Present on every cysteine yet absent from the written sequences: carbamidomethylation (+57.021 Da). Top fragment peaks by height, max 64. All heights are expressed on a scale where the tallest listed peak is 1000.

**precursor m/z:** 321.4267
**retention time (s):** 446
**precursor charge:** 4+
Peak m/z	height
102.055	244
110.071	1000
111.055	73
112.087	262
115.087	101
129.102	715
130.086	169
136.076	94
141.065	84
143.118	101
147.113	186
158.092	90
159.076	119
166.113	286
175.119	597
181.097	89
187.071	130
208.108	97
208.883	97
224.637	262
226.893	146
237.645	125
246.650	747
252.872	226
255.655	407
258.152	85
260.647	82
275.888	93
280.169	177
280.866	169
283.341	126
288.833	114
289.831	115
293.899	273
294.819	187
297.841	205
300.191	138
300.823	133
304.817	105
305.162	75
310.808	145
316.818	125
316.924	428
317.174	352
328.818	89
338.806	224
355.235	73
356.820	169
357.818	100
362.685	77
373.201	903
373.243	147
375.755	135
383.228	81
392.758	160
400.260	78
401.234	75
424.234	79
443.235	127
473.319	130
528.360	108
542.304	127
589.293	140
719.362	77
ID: EK(me3)THGEVERR
Confidence in the match: 0.85
Other candidates: none found
PTMs: trimethylation on K2
Elemental formula: C53H91N19O18
Theoretical neutral mass: 1281.6789 Da
Precursor mass error: -1.0 ppm
Explained intensity: 44%
Organism: Homo sapiens
Residues the ladder does not order: E1-K2, G5-E6, V7-E8
Peak labels:
  110.071 immonium H
  373.201 y(6)++
  175.119 y(1)
  316.924 parent-H2O++++
  317.174 parent-H2O++++ isotope
  166.113 y(2)++
  112.087 immonium R-NH3
  102.055 a(1)
  294.819 y(7)+++
  280.169 y(4)++
  373.243 a(3)
  300.191 b(2)
  187.071 int GE
  443.235 y(3)-NH3
  542.304 y(4)-NH3
  159.076 int GE-CO
  158.092 y(1)-NH3
  260.647 b(4)-H2O++
  383.228 b(3)-H2O
  362.685 b(6)++
  401.234 b(3)

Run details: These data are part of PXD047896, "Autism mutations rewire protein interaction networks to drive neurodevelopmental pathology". Material from Homo sapiens was analysed. Sample details: method: Orbitrap Fusion Lumos, label-free. Enzymatic digestion was performed using trypsin. Precursors were fragmented using HCD.